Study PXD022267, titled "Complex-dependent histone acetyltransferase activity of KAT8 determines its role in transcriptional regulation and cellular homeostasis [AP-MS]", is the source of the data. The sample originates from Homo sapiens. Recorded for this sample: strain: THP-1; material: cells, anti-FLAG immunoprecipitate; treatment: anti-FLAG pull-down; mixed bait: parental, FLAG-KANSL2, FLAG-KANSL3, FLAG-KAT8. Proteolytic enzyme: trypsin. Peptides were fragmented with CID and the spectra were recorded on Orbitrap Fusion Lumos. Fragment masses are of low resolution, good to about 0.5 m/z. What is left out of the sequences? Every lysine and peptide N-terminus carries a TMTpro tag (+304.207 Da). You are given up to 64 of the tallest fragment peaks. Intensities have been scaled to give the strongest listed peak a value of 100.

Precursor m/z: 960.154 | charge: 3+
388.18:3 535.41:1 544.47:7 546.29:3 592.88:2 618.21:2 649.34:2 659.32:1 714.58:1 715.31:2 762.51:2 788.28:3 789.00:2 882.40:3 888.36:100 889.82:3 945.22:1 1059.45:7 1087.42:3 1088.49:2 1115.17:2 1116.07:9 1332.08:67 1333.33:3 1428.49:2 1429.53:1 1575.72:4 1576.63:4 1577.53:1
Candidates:
1) SIDDTSNFDEFPESDILKPT (prob. 0.90)
Monoisotopic mass: 2877.4417 Da; Explained intensity: 76%; Organism: Homo sapiens; Observed mass: 2877.440 Da; Specificity: one end was not made by the enzyme; Order taken from the database: S1-F11, P12-I16, P19-T20
Assigned peaks:
y3 +KPT	649.34
y4 +L	762.51
b11	1575.72
b11++	788.28
b18++	1332.08
b18+++	888.36
b11 isotope	1576.63